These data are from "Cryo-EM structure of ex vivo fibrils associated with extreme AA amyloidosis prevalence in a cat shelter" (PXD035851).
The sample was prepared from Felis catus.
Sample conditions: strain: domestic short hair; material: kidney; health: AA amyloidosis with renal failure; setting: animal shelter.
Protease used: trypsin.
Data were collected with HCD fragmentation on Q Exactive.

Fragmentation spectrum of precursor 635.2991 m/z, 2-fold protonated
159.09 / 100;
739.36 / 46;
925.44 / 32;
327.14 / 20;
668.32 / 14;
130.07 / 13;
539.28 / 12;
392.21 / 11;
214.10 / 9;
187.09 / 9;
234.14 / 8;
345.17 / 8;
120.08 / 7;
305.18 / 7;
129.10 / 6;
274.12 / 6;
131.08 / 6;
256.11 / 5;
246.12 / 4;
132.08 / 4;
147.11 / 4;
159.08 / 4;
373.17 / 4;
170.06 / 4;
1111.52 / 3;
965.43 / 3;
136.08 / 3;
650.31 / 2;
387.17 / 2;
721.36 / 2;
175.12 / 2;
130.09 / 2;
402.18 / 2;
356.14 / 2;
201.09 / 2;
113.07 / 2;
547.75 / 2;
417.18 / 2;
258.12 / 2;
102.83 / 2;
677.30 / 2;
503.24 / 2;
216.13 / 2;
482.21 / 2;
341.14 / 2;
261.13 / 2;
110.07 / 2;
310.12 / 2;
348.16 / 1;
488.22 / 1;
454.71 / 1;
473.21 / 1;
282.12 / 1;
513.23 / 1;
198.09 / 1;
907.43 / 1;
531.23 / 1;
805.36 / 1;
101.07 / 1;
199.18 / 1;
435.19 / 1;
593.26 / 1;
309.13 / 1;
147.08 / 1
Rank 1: ASWWAEFSASK
How sure: very strong
Elemental formula: C60H80N14O17; Calculated monoisotopic mass: 1268.5826 Da; Bonds covered: 9 of 10; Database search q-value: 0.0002; Protein match: Acyl-coenzyme A oxidase (ACOX3, A0ABI7Z2U2); Taxon: Felis catus; Precursor neutral mass: 1268.584 Da; Residues the ladder does not order: A1-S2
Peak identities: 147.11: y1 | 234.14: y2 | 305.18: y3 | 392.21: y4 | 539.28: y5 | 668.32: y6 | 739.36: y7 | 925.44: y8 | 1111.52: y9 | 159.08: b2 | 531.23: b4 | 129.10: y1-H2O | 130.09: y1-NH3 | 216.13: y2-H2O | 650.31: y6-H2O | 721.36: y7-H2O | 907.43: y8-H2O | 454.71: y8-NH3++ | 547.75: y9-NH3++ | 327.14: b3-H2O | 513.23: b4-H2O | 131.08: a2 | 503.24: a4 | 201.09: int(AE) | 246.12: int(SW-CO) | 256.11: int(SW-H2O) | 258.12: int(WA) | 274.12: int(SW) | 345.17: int(WW-CO) | 348.16: int(AEF) | 373.17: int(WW) | 387.17: int(WAE) | 435.19: int(AEFS) | 120.08: F immonium | 159.09: W immonium